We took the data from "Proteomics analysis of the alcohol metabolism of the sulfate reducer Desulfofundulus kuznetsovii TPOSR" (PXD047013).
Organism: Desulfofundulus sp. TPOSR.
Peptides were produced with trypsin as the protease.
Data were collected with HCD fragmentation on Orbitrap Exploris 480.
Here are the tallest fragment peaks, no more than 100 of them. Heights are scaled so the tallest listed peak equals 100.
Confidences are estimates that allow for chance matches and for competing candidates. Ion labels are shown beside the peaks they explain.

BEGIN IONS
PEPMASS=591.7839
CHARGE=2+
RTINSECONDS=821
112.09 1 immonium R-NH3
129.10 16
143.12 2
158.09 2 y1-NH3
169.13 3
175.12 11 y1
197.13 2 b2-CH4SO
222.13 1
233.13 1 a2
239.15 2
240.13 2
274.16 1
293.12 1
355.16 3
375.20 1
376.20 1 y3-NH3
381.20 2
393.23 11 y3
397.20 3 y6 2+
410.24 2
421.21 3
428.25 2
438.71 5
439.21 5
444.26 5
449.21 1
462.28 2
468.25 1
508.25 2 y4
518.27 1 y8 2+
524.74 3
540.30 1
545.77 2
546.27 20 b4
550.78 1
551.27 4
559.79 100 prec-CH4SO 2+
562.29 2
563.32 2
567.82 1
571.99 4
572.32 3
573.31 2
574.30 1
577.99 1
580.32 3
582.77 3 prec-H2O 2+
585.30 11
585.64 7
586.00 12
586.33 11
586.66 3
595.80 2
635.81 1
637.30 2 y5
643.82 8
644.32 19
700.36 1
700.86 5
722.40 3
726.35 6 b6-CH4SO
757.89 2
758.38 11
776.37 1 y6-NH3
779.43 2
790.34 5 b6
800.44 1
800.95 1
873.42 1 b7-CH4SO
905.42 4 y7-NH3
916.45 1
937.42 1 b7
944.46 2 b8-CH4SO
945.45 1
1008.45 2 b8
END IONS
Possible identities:
1. M(ox)LEREDFAR (99%)
Modified residues: oxidation on M1
Chemical formula: C49H79N15O17S
Calculated mass: 1181.5499 Da
Intensity explained: 48%
Bonds covered: 7 of 8
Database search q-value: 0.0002
Observed mass: 1181.553 Da